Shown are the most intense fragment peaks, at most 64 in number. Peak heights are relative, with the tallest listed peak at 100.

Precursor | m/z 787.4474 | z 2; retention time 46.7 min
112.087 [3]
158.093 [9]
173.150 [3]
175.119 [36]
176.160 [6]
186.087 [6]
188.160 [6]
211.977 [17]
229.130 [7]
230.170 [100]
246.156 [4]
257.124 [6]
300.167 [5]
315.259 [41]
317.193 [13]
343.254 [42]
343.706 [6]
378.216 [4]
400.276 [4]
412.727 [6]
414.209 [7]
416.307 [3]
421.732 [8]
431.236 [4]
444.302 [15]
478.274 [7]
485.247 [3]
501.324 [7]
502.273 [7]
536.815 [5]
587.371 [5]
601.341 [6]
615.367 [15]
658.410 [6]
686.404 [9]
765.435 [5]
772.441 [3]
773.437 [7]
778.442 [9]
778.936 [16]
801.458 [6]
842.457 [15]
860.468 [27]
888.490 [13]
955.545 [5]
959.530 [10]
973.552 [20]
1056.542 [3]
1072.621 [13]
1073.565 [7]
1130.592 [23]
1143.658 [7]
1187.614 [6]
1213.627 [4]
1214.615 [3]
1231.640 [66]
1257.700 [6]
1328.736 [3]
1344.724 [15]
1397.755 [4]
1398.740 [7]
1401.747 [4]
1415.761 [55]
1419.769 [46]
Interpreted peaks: 112.09 -> imm. R-17, 158.09 -> y1-17, 175.12 -> y1, 186.09 -> internal NA, 229.13 -> y2-17, 230.17 -> whole tag, 246.16 -> y2, 257.12 -> internal ANA, 300.17 -> y3-17, 315.26 -> a1, 317.19 -> y3, 343.25 -> b1, 414.21 -> y4-17, 416.31 -> a2, 431.24 -> y4, 444.30 -> b2, 485.25 -> y5-17, 501.32 -> b3, 502.27 -> y5, 587.37 -> a4, 601.34 -> y6, 615.37 -> b4, 658.41 -> a5, 686.40 -> b5, 773.44 -> b6, 778.44 -> p-18(2+), 778.94 -> p-17(2+), 801.46 -> y8, 842.46 -> b7-18, 860.47 -> b7, 888.49 -> y9, 955.55 -> b8-18, 959.53 -> y10, 973.55 -> b8, 1056.54 -> y11-17, 1072.62 -> b9, 1073.57 -> y11, 1130.59 -> y12, 1143.66 -> b10, 1213.63 -> y13-18, 1214.62 -> y13-17, 1231.64 -> y13, 1257.70 -> b11, 1328.74 -> b12
Sequence: (tmt)-ITGNASSIVANAAR [99%]
Molecular formula: C63[13C]4H117N20[15N]O22; Calculated monoisotopic mass: 1572.8787 Da; Bonds covered: 13 of 13

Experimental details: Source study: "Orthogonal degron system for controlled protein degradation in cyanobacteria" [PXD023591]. The analysed material came from Synechococcus elongatus PCC 7942 = FACHB-805. Conditions of this sample: strain: PCC 7942; method: TMT labelling, nanoLC-MS/MS Q Exactive HF-X, HCD DDA; mixed conditions: uninduced, 2 h induced, 4 h induced degron system (3 replicates each). enzyme=trypsin.